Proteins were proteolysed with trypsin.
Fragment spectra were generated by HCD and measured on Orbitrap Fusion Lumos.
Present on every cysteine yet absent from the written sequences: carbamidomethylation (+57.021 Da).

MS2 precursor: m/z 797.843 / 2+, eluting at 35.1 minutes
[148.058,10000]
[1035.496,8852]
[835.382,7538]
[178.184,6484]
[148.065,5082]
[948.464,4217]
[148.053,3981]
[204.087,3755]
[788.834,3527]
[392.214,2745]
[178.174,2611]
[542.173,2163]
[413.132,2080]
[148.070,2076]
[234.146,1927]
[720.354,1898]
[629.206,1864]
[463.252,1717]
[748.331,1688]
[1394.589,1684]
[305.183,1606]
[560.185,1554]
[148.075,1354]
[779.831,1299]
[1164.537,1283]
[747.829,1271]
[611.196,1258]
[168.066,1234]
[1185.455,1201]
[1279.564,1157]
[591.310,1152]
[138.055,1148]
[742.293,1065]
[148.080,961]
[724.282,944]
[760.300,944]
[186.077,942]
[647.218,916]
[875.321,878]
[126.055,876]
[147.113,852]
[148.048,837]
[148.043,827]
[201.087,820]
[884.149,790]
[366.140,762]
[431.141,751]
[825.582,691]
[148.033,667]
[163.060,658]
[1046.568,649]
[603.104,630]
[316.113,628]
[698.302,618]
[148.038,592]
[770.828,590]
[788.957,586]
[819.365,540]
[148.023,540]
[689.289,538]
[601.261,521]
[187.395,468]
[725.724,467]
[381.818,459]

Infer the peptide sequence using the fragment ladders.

Precursor (2+) at m/z 797.843: neutral mass 1593.671 Da.

Take water plus a proton (19.018) as the start and read the y series from the C-terminus:
y1 147.113: +128.095 = K
y2 234.146: +87.033 = S
y3 305.183: +71.037 = A
y4 392.214: +87.031 = S
y5 463.252: +71.038 = A
y6 591.310: +128.058 = Q
y7 720.354: +129.044 = E
y8 835.382: +115.028 = D
y9 948.464: +113.082 = L/I
y10 1035.496: +87.032 = S
y11 1164.537: +129.041 = E
y12 1279.564: +115.027 = D
y13 1394.589: +115.025 = D
The last y ion falls 200.09 short of MH+, which corresponds to possibly A + E (order not shown)

Reading the b ions from the N-terminus, with a proton (1.007) as the start:
b2 201.087: +200.080 = possibly A + E (order not shown)
b3 316.113: +115.026 = D
b4 431.141: +115.028 = D
b5 560.185: +129.044 = E
b6 647.218: +87.033 = S
b7 760.300: +113.082 = L/I
b8 875.321: +115.021 = D

So far the sequence reads [gap 200.080]DDESLDEQASASK, with masses in place of the unread parts. L is written for L/I.

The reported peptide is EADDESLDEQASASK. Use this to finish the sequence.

200.080 Da is EA, whose residues add up to 200.080.
Total: 1593.664 Da calculated, 1593.671 Da from the precursor.

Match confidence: confident, 99%
Ion assignments:
mz,ion
1035.496,y10+
835.382,y8+
948.464,y9+
788.834,precursor-H2O++
392.214,y4+
542.173,b5-H2O+
413.132,b4-H2O+
234.146,y2+
720.354,y7+
629.206,b6-H2O+
463.252,y5+
1394.589,y13+
305.183,y3+
560.185,b5+
1164.537,y11+
1185.455,b11-H2O+
1279.564,y12+
591.310,y6+
742.293,b7-H2O+
760.300,b7+
647.218,b6+
875.321,b8+
147.113,y1+
201.087,b2+
431.141,b4+
316.113,b3+
689.289,y13-NH3++